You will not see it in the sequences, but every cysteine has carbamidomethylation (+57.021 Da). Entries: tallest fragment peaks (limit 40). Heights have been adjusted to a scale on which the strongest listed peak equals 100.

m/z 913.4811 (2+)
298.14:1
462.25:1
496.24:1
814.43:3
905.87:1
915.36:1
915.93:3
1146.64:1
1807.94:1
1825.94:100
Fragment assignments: y_3 (462.25), y_13²⁺ (814.43), b_5 (496.24), prec (1825.94)
Call: TPPAEGQEK(hib)QLVTWR (30%)
Precursor neutral mass: 1824.948 Da

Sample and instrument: Sample organism: Mus musculus. Conditions of this sample: material: kidney. For digestion, trypsin was used. The peptides were measured on timsTOF Pro. These are deconvoluted peaks, so an ion of higher charge, the precursor included, can appear at its 1+ m/z.